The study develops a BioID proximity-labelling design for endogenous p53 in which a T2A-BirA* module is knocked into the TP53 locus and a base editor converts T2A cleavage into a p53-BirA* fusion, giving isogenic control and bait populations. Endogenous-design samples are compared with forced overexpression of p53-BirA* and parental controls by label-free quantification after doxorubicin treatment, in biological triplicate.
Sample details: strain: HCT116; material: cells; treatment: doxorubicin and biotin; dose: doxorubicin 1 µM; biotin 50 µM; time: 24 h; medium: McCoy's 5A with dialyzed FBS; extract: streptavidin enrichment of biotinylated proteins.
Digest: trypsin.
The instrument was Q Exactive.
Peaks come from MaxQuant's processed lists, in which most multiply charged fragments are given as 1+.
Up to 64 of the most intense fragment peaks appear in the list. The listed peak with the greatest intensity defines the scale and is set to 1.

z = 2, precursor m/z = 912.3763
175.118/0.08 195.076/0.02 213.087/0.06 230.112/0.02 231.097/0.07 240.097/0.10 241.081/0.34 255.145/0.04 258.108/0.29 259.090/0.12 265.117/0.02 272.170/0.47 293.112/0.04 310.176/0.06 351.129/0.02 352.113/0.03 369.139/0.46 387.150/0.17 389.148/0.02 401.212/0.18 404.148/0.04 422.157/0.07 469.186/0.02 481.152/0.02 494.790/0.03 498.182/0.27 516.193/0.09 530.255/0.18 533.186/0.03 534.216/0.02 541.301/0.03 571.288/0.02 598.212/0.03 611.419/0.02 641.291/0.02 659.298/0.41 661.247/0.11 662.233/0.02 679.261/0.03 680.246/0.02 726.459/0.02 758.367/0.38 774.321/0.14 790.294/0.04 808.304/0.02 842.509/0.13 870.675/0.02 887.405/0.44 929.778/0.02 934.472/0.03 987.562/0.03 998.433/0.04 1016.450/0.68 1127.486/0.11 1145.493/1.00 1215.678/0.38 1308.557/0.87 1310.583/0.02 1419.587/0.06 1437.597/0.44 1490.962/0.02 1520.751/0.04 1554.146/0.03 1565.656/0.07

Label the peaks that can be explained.
- y1 +R, 175.12
- y2 +P, 272.17
- y3 +E, 401.21
- y4 +E, 530.26
- y5 +E, 659.30
- y6 +V, 758.37
- y7 +E, 887.41
- y8 +E, 1016.45
- y9 +E, 1145.49
- y10 +Y, 1308.56
- y11 +E, 1437.60
- y12 +Q, 1565.66
- b2 +EE, 259.09
- b3 +Q, 387.15
- b4 +E, 516.19
- b5 +Y, 679.26
- b6 +E, 808.30
- y2-NH3, 255.15
- y5-H2O, 641.29
- y8-H2O, 998.43
- y9-H2O, 1127.49
- y11-H2O, 1419.59
- y12-H2O^2+, 774.32
- b2-H2O, 241.08
- b3-H2O, 369.14
- b4-H2O, 498.18
- b5-H2O, 661.25
- b5-NH3, 662.23
- b6-H2O, 790.29
- a2, 231.10
- internal-EQ-CO, 230.11
- internal-EQ-H2O, 240.10
- internal-EQ, 258.11
- internal-EY-CO, 265.12
- internal-EY, 293.11
- internal-EYE, 422.16

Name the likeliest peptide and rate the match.
EEQEYEEEVEEEPR [99%]